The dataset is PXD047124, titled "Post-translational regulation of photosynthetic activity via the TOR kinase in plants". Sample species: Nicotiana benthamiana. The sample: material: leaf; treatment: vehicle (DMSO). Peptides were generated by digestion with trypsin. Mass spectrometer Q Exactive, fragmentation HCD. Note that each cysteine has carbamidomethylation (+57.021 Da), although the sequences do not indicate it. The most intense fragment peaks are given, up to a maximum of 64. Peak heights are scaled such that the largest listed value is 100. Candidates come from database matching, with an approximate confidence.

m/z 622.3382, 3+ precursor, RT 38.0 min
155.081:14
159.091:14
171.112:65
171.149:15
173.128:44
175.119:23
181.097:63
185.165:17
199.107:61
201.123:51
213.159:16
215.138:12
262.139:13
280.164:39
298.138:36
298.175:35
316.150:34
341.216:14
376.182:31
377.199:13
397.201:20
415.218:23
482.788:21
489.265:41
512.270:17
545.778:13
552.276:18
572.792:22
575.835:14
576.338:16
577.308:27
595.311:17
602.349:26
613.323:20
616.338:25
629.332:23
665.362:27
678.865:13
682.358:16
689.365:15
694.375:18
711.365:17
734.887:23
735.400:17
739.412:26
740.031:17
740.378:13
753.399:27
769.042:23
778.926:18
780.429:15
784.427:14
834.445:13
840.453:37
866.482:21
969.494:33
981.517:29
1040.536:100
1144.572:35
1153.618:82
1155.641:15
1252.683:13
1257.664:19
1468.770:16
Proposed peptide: PTVVDTVIAETHIINDK
Certainty: very strong
Modifications: none
Chemical formula: C82H137N21O28
Theoretical neutral mass: 1863.9942 Da
Share of listed intensity explained: 65%
Backbone bonds with an ion: 14 of 16
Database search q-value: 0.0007
Precursor neutral mass: 1863.993 Da
Peptide ends: one end was not made by the enzyme
Residues whose order the peaks leave open: P1-T2, D16-K17
Annotation: 171.11 [a2], 173.13 [internal TV-CO], 181.10 [b2-H2O], 185.17 [internal VI-CO], 199.11 [b2], 201.12 [internal TV], 213.16 [internal VI], 262.14 [y2], 280.16 [b3-H2O], 298.14 [internal VDT-H2O], 298.18 [b3], 316.15 [internal VDT], 341.22 [internal IIN], 376.18 [y3], 415.22 [internal TVVD], 489.27 [y4], 512.27 [b5], 577.31 [y10^2], 595.31 [b6-H2O], 602.35 [y5], 613.32 [b6], 616.34 [precursor-H2O^3], 694.38 [b7-H2O], 734.89 [y13^2], 739.41 [y6], 784.43 [y14^2], 840.45 [y7], 969.49 [y8], 1040.54 [y9], 1153.62 [y10], 1252.68 [y11], 1468.77 [y13]